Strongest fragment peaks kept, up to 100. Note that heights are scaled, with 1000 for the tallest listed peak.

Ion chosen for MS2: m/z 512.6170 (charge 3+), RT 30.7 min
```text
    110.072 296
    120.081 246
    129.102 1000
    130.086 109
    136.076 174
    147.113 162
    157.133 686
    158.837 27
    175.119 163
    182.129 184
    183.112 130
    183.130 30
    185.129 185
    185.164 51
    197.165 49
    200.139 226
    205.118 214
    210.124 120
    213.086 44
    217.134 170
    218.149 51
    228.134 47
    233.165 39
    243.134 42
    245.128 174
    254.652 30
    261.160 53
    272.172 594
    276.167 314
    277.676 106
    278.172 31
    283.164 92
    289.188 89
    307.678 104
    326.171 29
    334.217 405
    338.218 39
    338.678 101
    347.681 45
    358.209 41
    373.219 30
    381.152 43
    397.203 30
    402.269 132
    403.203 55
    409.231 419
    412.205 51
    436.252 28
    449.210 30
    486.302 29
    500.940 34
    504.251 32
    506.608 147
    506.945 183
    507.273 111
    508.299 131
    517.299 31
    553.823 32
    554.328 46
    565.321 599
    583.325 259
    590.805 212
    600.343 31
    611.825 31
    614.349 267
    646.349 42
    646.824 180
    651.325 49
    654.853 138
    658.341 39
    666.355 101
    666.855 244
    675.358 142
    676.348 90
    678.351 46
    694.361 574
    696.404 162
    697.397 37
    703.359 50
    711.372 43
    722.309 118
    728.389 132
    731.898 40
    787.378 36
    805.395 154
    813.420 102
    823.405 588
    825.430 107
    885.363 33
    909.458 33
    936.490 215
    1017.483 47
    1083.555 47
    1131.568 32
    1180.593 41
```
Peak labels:
175.119	y1 +R
272.172	y2 +P
409.231	y3 +H
205.118	y3(2+)
508.299	y4 +V
254.652	y4(2+)
565.321	y5 +G
283.164	y5(2+)
694.361	y6 +E
347.681	y6(2+)
823.405	y7 +E
412.205	y7(2+)
936.490	y8 +I
1083.555	y9 +F
1180.593	y10 +P
590.805	y10(2+)
654.853	y11(2+) +K
228.134	b2 +QV
600.343	b5 +KPF
676.348	y6-18
338.678	y6-18(2+)
805.395	y7-18
403.203	y7-18(2+)
646.349	y11-17(2+)
210.124	b2-18
338.218	b3-18
436.252	b4-17
583.325	b5-17
696.404	b6-17
200.139	a2
506.608	precursor-18(3+)
506.945	precursor-17(3+)
217.134	int. PF-28
233.165	int. FI-28
243.134	int. IE
245.128	int. PF
261.160	int. FI
358.209	int. PFI
486.302	int. KPFI
110.072	imm(H)
120.081	imm(F)
Possible identities:
* QVKPFIEEGVHPR, 0.99
Chemical formula: C70H110N20O19 | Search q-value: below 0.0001 | Residues whose order the peaks leave open: Q1-V2
Apparently also in the isolation window: ALQDHLKNPDIAAK [z=3] - y1 147.113, b2 185.129, y2 218.149, y3 289.188, y4 402.269, y5 517.299, y6 614.349, b6 678.351, y7 728.389

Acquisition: The origin of the sample is Nasonia vitripennis. Proteomic profiling of heads, legs and testes of Nasonia vitripennis males across four successive pupal stages (white, red-eyed white, bicolor, black nymph), with a focus on testis differentiation. Each tissue and stage was sampled as three independent pools of 64 wasps. The peptides result from digestion with trypsin. Instrument used: Q Exactive HF.